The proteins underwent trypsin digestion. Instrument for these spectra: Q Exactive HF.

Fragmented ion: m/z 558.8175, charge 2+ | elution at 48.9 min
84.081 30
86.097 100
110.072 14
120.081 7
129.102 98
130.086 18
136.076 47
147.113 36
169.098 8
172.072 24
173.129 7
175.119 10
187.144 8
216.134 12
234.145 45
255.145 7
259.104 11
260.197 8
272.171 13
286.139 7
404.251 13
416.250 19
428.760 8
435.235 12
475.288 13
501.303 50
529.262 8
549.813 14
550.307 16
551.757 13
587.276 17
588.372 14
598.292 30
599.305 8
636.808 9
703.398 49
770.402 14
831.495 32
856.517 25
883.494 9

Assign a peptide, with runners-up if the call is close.
DGLKDLAGLSK
How sure: near certain, 99%

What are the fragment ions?
147.113,y1
234.145,y2
404.251,y4
475.288,y5
588.372,y6
703.398,y7
831.495,y8
416.250,y8(2+)
501.303,y10(2+)
286.139,b3
529.262,b5
770.402,b8
883.494,b9
129.102,y1-H2O
130.086,y1-NH3
216.134,y2-H2O
549.813,precursor-H2O(2+)
550.307,precursor-NH3(2+)
84.081,immonium K-NH3
86.097,immonium L/I

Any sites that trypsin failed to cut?
Yes; the enzyme missed 1, after K4.

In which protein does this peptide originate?
Apolipophorins (100120378, A0A7M7G5E8), residues 694 to 704.